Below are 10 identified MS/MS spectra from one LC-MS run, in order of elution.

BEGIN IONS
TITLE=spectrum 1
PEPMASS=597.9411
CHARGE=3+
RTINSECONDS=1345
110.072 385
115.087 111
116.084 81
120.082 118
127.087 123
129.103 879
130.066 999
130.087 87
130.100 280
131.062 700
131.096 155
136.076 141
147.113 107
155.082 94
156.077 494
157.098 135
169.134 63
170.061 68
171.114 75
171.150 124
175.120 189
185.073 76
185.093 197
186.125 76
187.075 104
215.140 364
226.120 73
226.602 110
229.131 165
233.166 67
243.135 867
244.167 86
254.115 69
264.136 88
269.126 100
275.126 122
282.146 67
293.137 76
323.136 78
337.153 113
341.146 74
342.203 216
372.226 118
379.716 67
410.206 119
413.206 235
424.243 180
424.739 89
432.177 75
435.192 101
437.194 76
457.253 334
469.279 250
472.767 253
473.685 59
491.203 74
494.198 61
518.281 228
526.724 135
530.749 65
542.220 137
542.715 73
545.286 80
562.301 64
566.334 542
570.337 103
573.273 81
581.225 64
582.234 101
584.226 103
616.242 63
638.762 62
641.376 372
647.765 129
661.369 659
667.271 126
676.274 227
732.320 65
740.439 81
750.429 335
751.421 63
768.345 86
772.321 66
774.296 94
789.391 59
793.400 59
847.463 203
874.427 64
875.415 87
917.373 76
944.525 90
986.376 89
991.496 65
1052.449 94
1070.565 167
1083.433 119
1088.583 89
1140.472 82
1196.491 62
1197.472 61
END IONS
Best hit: LEVVGPGGPPDGHGDDHH (prob. 99%)
Mods: none | Intensity explained: 22% | Bond coverage: 10 of 17 | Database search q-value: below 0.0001 | Stretches of unproven order: L1-E2, P10-D11, G12-D16
Peak labels: H immonium (110.072), y1+ (156.077), a2+ (215.140), b2+ (243.135), internal GPGG (269.126), y2-H2O+ (275.126), y2+ (293.137), b3+ (342.203), y10++ (542.220), y13-H2O++ (638.762), y13++ (647.765), y14-H2O++ (667.271), y14++ (676.274), y7+ (774.296), y9+ (986.376), y10+ (1083.433), y12+ (1197.472)

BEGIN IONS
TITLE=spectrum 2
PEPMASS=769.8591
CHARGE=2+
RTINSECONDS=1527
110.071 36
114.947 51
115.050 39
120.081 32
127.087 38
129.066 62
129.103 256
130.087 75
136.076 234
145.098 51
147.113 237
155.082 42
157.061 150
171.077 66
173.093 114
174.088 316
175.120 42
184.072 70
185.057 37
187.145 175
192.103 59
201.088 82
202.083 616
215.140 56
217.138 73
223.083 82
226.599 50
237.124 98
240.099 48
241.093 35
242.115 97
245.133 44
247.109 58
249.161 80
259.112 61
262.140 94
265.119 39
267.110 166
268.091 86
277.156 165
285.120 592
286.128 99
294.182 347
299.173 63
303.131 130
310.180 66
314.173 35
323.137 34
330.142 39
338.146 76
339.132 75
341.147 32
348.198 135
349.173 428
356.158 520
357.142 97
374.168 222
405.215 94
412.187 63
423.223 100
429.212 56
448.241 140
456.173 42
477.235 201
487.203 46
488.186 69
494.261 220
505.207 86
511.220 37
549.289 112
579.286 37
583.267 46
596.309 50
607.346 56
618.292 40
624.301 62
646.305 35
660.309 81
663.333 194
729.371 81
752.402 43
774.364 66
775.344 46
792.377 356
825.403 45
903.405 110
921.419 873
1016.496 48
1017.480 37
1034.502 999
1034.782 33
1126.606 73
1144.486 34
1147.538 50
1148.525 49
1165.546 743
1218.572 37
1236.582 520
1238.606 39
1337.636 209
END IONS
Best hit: NSTAMLEENTVSDK (prob. 99%)
Mods: none | Intensity explained: 66% | Bond coverage: 12 of 13 | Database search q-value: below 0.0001 | Stretches of unproven order: N1-S2
Peak labels: y1-H2O+ (129.103), y1-NH3+ (130.087), internal TA-CO (145.098), y1+ (147.113), internal TA-H2O (155.082), internal TA (173.093), a2+ (174.088), b2-H2O+ (184.072), b2-NH3+ (185.057), b2+ (202.083), internal ML-CO (217.138), internal ML (245.133), y2+ (262.140), b3-H2O+ (285.120), b3+ (303.131), y3+ (349.173), b4-H2O+ (356.158), b4-NH3+ (357.142), b4+ (374.168), y4+ (448.241), b5-H2O+ (487.203), b5-NH3+ (488.186), b5+ (505.207), y5+ (549.289), b6+ (618.292), y6-NH3+ (646.305), y12-H2O++ (660.309), y6+ (663.333), y7-H2O+ (774.364), y7-NH3+ (775.344), y7+ (792.377), y8-H2O+ (903.405), y8+ (921.419), y9-H2O+ (1016.496), y9-NH3+ (1017.480), y9+ (1034.502), y10-H2O+ (1147.538), y10-NH3+ (1148.525), y10+ (1165.546), y11-H2O+ (1218.572), y11+ (1236.582), y12+ (1337.636)

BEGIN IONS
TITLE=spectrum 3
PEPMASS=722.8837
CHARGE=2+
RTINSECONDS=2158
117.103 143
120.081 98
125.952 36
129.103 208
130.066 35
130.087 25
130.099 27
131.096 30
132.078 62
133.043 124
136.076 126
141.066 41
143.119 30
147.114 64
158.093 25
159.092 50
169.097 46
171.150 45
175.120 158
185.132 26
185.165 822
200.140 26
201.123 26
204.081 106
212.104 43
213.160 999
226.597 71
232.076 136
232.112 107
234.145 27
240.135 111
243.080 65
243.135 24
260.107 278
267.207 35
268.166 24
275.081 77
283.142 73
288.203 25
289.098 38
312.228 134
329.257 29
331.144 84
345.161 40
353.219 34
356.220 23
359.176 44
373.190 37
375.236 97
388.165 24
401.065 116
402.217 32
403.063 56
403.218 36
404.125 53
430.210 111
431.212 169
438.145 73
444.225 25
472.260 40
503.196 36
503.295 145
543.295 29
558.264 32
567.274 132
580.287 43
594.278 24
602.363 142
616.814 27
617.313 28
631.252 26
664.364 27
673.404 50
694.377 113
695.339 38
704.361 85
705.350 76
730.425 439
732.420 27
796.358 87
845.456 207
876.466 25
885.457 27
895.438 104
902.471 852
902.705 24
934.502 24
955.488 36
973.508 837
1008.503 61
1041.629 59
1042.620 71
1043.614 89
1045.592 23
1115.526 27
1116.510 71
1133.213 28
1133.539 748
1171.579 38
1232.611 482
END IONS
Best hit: LVVC[+57.0215]AGDGAVQSLR (prob. 99%)
Mods: carbamidomethylation on C4 | Intensity explained: 69% | Bond coverage: 12 of 13 | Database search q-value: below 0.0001 | Stretches of unproven order: L1-V2
Peak labels: C(cam) immonium (133.043), y1-NH3+ (158.093), y1+ (175.120), a2+ (185.165), internal SL (201.123), internal C[+57.0215]A-CO (204.081), b2+ (213.160), internal C[+57.0215]A (232.076), internal VC[+57.0215]-CO (232.112), internal VC[+57.0215] (260.107), y2+ (288.203), internal C[+57.0215]AG (289.098), b3+ (312.228), internal VC[+57.0215]A (331.144), internal VVC[+57.0215] (359.176), y3+ (375.236), internal VC[+57.0215]AG (388.165), internal C[+57.0215]AGD (404.125), internal VVC[+57.0215]A (430.210), b4+ (472.260), y4+ (503.295), b5+ (543.295), y11-H2O++ (558.264), y11++ (567.274), y5+ (602.363), y12++ (616.814), y12++ 13C (617.313), y6+ (673.404), y7+ (730.425), y8+ (845.456), y9+ (902.471), y10+ (973.508), y11-H2O+ (1115.526), y11-NH3+ (1116.510), y11+ (1133.539), y12+ (1232.611)
Likely also present: NC[+57.0215]YIVTDGFSGGR (2+, m/z 723.33): b2+ (275.081), b3+ (438.145), y6+ (580.287), y8+ (796.358), y11+ (1171.579)

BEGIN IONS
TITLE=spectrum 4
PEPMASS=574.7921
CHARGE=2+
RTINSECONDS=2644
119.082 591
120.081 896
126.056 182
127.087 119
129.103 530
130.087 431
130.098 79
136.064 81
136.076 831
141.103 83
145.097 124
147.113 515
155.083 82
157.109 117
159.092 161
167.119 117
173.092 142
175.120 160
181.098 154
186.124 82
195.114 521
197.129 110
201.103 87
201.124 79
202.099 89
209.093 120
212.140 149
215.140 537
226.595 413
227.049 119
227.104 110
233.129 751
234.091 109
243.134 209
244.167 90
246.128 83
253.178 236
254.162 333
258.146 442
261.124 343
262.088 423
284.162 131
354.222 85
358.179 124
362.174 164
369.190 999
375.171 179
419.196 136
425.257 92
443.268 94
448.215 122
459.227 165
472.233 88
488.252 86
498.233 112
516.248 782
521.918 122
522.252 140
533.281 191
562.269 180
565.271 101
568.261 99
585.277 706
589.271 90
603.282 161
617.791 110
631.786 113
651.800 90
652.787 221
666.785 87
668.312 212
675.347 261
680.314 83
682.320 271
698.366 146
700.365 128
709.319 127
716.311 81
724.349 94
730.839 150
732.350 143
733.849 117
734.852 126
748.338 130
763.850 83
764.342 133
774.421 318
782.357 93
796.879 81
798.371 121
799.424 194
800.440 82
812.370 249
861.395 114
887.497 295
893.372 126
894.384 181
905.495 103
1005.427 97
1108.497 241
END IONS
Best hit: TC[+57.0215]LVLNWDK (prob. 90%)
Mods: carbamidomethylation on C2 | Intensity explained: 17% | Bond coverage: 6 of 8 | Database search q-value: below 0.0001 | Stretches of unproven order: T1-C2, W7-D8
Peak labels: y1-H2O+ (129.103), y1-NH3+ (130.087), y1+ (147.113), W immonium (159.092), a2+ (234.091), b2+ (262.088), b3+ (375.171), y3+ (448.215), y4+ (562.269), y5+ (675.347), y6+ (774.421), y7+ (887.497)

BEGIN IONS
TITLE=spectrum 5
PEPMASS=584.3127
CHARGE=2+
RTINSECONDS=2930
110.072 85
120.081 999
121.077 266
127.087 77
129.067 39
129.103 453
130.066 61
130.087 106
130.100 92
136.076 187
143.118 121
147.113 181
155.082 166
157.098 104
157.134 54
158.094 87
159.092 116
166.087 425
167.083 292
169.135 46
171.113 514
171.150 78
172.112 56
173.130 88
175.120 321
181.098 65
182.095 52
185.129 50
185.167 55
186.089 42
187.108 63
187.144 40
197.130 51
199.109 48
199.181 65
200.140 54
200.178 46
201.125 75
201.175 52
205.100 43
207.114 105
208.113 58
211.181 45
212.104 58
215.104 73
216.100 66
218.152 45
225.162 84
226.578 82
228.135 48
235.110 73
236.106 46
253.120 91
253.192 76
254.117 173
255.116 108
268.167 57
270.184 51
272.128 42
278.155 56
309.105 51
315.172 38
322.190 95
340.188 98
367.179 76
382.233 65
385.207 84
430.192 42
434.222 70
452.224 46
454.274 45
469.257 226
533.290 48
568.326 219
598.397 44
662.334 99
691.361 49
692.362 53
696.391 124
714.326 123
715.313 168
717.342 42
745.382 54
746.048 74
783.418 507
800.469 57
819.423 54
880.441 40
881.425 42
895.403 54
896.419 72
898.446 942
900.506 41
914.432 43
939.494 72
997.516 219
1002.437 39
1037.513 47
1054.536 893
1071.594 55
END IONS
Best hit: IGVDSQVFFR (prob. 99%)
Mods: none | Intensity explained: 52% | Bond coverage: 9 of 9 | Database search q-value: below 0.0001 | Stretches of unproven order: none
Peak labels: F immonium (120.081), internal GV-CO (129.103), a2+ (143.118), internal GV (157.098), y1-NH3+ (158.094), b2+ (171.113), y1+ (175.120), internal VD-CO (187.108), internal QV-CO (200.140), internal VD (215.104), internal SQ (216.100), internal QV (228.135), b3+ (270.184), internal GVD (272.128), y2+ (322.190), b4+ (385.207), internal VDSQ (430.192), y3+ (469.257), y4+ (568.326), y5+ (696.391), y6+ (783.418), y7-H2O+ (880.441), y7-NH3+ (881.425), y7+ (898.446), y8+ (997.516), y9-NH3+ (1037.513), y9+ (1054.536)

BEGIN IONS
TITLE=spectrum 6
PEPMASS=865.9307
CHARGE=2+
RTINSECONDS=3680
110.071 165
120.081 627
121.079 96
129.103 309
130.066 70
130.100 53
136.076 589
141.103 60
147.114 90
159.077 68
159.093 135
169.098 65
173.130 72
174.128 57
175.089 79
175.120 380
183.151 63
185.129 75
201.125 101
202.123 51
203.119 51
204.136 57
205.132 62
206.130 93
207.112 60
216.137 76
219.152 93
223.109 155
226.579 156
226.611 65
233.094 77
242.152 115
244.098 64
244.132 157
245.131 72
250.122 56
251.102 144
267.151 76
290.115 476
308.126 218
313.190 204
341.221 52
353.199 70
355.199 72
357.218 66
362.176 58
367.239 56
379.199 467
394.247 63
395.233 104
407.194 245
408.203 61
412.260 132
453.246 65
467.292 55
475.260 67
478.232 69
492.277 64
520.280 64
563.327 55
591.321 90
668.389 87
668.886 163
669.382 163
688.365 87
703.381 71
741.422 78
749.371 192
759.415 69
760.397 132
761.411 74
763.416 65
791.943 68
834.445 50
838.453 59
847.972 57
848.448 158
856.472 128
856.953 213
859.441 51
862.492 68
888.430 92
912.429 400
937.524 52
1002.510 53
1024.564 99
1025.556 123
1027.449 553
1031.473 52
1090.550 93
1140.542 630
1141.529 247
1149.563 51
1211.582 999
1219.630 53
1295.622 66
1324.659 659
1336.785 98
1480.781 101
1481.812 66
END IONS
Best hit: YSGVIALDYSENMLR (prob. 99%)
Mods: none | Intensity explained: 48% | Bond coverage: 9 of 14 | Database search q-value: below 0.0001 | Stretches of unproven order: Y1-S2, S10-L14
Peak labels: Y immonium (136.076), y1+ (175.120), internal IA (185.129), a2+ (223.109), b2-H2O+ (233.094), internal SGV (244.132), internal ML (245.131), b2+ (251.102), b3-H2O+ (290.115), b3+ (308.126), internal GVIA (341.221), internal SGVI (357.218), a4+ (379.199), b4+ (407.194), b5+ (520.280), b6+ (591.321), y6+ (749.371), y7+ (912.429), y8+ (1027.449), y9+ (1140.542), y10+ (1211.582), y11+ (1324.659)

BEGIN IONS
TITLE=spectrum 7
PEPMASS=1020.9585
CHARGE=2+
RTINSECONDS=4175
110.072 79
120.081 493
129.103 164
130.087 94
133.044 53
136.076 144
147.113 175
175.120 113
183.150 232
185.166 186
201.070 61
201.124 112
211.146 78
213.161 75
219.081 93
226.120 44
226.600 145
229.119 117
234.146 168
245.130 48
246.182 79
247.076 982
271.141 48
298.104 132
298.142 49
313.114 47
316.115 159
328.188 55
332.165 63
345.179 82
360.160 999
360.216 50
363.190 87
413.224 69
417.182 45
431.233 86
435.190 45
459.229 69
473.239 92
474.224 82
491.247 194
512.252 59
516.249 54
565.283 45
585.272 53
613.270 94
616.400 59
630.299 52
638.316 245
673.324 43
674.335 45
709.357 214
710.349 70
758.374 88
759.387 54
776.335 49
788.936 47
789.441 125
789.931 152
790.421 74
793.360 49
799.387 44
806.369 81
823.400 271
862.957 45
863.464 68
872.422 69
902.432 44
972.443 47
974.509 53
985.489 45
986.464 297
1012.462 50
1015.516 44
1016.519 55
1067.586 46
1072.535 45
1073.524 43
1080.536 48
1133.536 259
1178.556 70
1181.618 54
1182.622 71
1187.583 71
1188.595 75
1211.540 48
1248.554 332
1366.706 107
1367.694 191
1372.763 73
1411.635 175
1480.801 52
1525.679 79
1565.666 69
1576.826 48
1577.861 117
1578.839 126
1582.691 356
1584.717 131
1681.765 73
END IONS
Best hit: MDLVGNYDFYNAFQESK (prob. 99%)
Mods: none | Intensity explained: 63% | Bond coverage: 15 of 16 | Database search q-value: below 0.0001 | Stretches of unproven order: M1-D2
Peak labels: F immonium (120.081), y1-H2O+ (129.103), y1-NH3+ (130.087), Y immonium (136.076), y1+ (147.113), internal LV-CO (185.166), internal DL-CO (201.124), internal LV (213.161), a2+ (219.081), internal DL (229.119), y2+ (234.146), b2+ (247.076), internal VGN (271.141), internal DLV (328.188), a3+ (332.165), y3-H2O+ (345.179), b3+ (360.160), y3+ (363.190), a4+ (431.233), b4+ (459.229), y4-H2O+ (473.239), y4-NH3+ (474.224), y4+ (491.247), b5+ (516.249), b6-NH3+ (613.270), b6+ (630.299), y5+ (638.316), y6+ (709.357), b7-NH3+ (776.335), b7+ (793.360), y7-NH3+ (806.369), y7+ (823.400), y8+ (986.464), p-NH3++ (1012.462), y9+ (1133.536), y10+ (1248.554), y11+ (1411.635), y12+ (1525.679), y13-NH3+ (1565.666), y13+ (1582.691), y14+ (1681.765)

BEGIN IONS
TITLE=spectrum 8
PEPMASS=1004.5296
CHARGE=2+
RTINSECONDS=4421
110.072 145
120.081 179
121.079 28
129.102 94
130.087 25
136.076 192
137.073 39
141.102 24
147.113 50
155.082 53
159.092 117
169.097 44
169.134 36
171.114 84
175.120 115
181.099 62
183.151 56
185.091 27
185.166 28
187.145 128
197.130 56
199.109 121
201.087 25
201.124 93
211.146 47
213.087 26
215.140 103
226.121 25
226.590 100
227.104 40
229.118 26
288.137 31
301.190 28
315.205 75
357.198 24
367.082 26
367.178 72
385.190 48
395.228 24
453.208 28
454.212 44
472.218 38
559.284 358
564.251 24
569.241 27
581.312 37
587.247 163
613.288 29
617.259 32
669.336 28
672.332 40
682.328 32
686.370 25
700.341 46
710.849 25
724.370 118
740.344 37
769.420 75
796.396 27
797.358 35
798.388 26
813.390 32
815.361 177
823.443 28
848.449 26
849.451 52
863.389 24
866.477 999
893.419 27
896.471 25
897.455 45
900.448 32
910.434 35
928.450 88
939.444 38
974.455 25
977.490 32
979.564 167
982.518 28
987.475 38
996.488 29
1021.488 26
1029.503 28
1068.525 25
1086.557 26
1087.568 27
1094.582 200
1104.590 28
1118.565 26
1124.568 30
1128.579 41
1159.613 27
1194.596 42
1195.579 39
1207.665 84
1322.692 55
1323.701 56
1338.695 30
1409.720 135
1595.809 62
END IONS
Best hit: TLPTWSDIDLPPIPSAER (prob. 99%)
Mods: none | Intensity explained: 57% | Bond coverage: 11 of 17 | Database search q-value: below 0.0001 | Stretches of unproven order: T1-L2, P3-T4, P12-I13, P14-E17
Peak labels: W immonium (159.092), internal PT-CO (171.114), y1+ (175.120), internal PT-H2O (181.099), internal LP-CO (183.151), internal PS (185.091), a2+ (187.145), b2-H2O+ (197.130), internal PT (199.109), internal AE (201.087), internal DI-CO (201.124), internal LP (211.146), b2+ (215.140), internal DI (229.118), internal TW (288.137), internal PTW-H2O (367.178), internal PTW (385.190), b4-H2O+ (395.228), internal PTWS (472.218), y5+ (559.284), b5-H2O+ (581.312), internal PTWSD (587.247), y7+ (769.420), y8-H2O+ (848.449), y8-NH3+ (849.451), y8+ (866.477), y16++ (897.455), y9+ (979.564), b9+ (1029.503), y10+ (1094.582), b10-H2O+ (1124.568), y11+ (1207.665), y12+ (1322.692), y12+ 13C (1323.701), y13+ (1409.720), y14+ (1595.809)

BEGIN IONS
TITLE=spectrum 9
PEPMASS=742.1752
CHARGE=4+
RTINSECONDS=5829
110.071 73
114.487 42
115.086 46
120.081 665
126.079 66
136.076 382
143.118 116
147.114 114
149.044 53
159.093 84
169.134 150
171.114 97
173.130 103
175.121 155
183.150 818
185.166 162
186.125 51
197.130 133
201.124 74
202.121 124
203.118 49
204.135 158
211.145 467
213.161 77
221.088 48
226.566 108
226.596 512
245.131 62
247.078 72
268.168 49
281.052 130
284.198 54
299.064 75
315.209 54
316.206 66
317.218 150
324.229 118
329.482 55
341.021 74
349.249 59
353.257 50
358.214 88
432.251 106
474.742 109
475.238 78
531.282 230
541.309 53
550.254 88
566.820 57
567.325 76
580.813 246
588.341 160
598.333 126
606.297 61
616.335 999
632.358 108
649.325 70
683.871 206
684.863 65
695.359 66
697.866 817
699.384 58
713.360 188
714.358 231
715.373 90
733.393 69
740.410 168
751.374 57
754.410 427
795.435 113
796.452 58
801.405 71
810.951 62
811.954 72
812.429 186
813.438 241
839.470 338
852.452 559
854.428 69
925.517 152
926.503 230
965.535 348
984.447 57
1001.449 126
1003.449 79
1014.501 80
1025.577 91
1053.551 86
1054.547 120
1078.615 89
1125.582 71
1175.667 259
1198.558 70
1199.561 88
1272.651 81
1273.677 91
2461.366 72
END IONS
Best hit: IAAHEAAHFLVAYLIGLPILGYSLDIGK (prob. 99%)
Mods: none | Intensity explained: 58% | Bond coverage: 19 of 27 | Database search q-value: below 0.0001 | Stretches of unproven order: I1-H8, S23-L24
Peak labels: H immonium (110.071), F immonium (120.081), Y immonium (136.076), internal VA-CO (143.118), y1+ (147.114), internal VA (171.114), internal SL-CO (173.130), internal LP-CO (183.150), internal LV-CO (185.166), y2-H2O+ (186.125), internal SL (201.124), y2+ (204.135), internal LP (211.145), internal LV (213.161), internal GLP (268.168), internal LVA (284.198), y3+ (317.218), internal LPI (324.229), y4+ (432.251), b9++ (474.742), b10++ (531.282), b11++ (580.813), y11++ (588.341), b12++ (616.335), y6+ (632.358), b13++ (697.866), b14++ (754.410), y7+ (795.435), b8+ (801.405), b15++ (810.951), b16++ (839.470), y8+ (852.452), y9+ (965.535), y10+ (1078.615), y11+ (1175.667)

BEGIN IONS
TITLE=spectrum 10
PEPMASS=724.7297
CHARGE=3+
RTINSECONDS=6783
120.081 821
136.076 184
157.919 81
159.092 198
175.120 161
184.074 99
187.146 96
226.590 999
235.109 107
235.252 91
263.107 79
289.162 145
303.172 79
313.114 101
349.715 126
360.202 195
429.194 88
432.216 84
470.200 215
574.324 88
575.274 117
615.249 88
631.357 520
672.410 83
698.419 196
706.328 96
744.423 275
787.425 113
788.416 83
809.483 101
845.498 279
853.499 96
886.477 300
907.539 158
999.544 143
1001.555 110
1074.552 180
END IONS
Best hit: VGLDM[+15.9949]LVAALVNDTIGTLAGGR (prob. 90%)
Mods: oxidation on M5 | Intensity explained: 33% | Bond coverage: 10 of 21 | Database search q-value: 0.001 | Stretches of unproven order: V1-A9, N12-D13, T17-L18
Peak labels: y1+ (175.120), y3+ (289.162), y4+ (360.202), y6+ (574.324), y7+ (631.357), y8+ (744.423), y9+ (845.498), b9+ (886.477), b10+ (999.544), y11+ (1074.552)

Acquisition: The analysed material came from Arabidopsis thaliana. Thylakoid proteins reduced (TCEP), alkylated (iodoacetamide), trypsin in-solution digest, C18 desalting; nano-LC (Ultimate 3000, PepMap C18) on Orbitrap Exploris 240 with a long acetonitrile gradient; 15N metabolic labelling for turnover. Sample details: strain: Col-0; genotype: wild type; treatment: 15N metabolic labelling. The proteins were cleaved with trypsin. Acquisition details: instrument Orbitrap Exploris 240, fragmentation HCD.